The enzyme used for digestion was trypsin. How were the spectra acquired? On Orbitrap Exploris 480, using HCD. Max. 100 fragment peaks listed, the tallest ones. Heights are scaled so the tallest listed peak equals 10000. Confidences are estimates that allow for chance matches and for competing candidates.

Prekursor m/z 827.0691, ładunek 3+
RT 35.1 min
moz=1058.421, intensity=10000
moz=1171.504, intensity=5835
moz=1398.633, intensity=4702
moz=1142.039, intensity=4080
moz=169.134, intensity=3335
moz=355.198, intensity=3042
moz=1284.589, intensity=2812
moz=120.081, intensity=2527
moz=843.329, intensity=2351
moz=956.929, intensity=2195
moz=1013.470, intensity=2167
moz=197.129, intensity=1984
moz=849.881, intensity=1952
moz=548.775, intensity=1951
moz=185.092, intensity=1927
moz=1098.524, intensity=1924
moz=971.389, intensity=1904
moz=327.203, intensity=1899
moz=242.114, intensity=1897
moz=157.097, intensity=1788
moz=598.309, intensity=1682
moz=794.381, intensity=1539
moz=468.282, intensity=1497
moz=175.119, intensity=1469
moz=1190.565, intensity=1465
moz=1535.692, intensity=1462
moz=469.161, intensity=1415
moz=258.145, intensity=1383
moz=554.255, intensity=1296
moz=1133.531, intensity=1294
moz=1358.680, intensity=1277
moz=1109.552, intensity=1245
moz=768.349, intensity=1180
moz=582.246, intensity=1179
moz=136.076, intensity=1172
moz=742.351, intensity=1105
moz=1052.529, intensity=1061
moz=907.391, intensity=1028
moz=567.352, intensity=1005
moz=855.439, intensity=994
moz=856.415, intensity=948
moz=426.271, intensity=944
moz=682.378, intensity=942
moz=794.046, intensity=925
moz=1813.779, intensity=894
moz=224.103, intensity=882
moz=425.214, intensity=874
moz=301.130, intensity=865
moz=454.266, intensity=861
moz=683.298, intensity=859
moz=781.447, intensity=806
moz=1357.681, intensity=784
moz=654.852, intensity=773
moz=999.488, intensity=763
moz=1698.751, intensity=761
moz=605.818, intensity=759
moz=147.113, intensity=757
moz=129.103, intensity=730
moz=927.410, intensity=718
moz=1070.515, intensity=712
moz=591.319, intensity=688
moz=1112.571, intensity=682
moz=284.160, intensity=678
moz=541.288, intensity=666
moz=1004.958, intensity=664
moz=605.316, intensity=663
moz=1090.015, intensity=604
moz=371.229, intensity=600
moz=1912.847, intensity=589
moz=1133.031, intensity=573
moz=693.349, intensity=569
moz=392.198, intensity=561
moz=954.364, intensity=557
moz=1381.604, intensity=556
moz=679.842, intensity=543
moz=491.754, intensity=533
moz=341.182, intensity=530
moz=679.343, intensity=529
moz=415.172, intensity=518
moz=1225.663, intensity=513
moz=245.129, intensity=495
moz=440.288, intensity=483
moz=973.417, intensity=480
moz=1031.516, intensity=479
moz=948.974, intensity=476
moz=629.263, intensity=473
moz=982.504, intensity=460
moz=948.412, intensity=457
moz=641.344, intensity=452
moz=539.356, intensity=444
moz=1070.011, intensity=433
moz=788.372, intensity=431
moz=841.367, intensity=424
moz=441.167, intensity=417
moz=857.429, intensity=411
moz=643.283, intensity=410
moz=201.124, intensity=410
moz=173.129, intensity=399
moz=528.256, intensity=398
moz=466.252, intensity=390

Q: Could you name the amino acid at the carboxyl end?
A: It is arginine (R).

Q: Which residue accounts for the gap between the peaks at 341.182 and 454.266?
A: Measured gap 113.084 versus residue mass 113.084: a match to leucine or isoleucine (L/I).

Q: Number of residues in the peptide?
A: 21 amino acid residues.

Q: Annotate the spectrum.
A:
  136.076 imm. Y
  157.097 internal-PS-CO
  169.134 a2+
  173.129 internal-LS-CO
  175.119 y1+
  185.092 internal-PS
  197.129 b2+
  201.124 internal-LS
  224.103 internal-PSG-H2O
  242.114 internal-PSG
  258.145 internal-SGL
  284.160 b3+
  301.130 internal-YH
  341.182 b4+
  355.198 internal-PSGL
  371.229 internal-SGLI
  415.172 internal-YHN
  425.214 y3+
  426.271 a5+
  454.266 b5+
  468.282 internal-PSGLI
  528.256 internal-YHNL
  539.356 a6+
  541.288 b10++
  554.255 y4+
  567.352 b6+
  598.309 b11++
  654.852 b12++
  683.298 y5+
  768.349 y12++
  781.447 b8+
  794.046 y20+++
  794.381 y20+++ iso1
  841.367 y13-NH3++
  843.329 y6+
  849.881 y13++
  907.391 y14++
  948.412 y15-NH3++
  954.364 y7-NH3+
  956.929 y15++
  971.389 y7+
  1004.958 y16-NH3++
  1013.470 y16++
  1058.421 y8+
  1070.011 y17++
  1070.515 y17++ iso1
  1090.015 y18-NH3++
  1098.524 y18++
  1133.031 y19-H2O++
  1133.531 y19-NH3++
  1142.039 y19++
  1171.504 y9+
  1190.565 y20++
  1284.589 y10+
  1381.604 y11-NH3+
  1398.633 y11+
  1535.692 y12+
  1698.751 y13+
  1813.779 y14+
  1912.847 y15+

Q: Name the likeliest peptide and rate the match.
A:
1) VPSGLIVDYHNLLSQC[Carbamidomethyl]EESYR (very high)